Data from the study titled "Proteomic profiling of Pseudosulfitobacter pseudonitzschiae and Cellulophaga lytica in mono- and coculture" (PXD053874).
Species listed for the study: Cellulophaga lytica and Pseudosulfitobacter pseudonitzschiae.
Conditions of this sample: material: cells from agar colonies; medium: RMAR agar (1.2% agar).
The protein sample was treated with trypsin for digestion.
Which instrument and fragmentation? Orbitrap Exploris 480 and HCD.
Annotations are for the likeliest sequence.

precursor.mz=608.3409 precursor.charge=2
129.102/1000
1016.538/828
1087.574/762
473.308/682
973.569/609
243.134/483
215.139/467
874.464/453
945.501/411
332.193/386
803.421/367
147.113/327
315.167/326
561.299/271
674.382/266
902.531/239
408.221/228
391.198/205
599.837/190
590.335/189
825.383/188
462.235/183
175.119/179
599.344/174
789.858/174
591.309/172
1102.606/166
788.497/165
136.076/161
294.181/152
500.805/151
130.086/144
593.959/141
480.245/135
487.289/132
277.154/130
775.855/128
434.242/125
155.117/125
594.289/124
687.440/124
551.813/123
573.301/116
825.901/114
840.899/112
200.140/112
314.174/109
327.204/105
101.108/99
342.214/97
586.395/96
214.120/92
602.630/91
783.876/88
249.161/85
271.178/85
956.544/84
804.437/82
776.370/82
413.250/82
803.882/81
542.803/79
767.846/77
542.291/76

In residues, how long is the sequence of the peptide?
Residues: 12.

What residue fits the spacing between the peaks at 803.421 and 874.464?
Observed difference: 71.043. Matching residue: alanine (A). Residue mass: 71.037.

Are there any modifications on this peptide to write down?
No, nothing to report.

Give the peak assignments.
175.12 -> y1 +R, 391.20 -> y3 +SE, 561.30 -> y5 +GI, 674.38 -> y6 +L, 803.42 -> y7 +E, 874.46 -> y8 +A, 945.50 -> y9 +A, 1016.54 -> y10 +A, 1087.57 -> y11 +A, 200.14 -> b2 +KA, 271.18 -> b3 +A, 342.21 -> b4 +A, 413.25 -> b5 +A, 542.29 -> b6 +E, 101.11 -> a1, 214.12 -> AAA internal, 314.17 -> AEL internal

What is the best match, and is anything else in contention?
- KAAAAELGISER, very strong, 99%

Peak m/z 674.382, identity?
For m/z 674.382, the assignment is y6: the last 6 residues (LGISER), charge 1+.

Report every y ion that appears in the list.
y1, y3, y5, y6, y7, y8, y9, y10 and y11.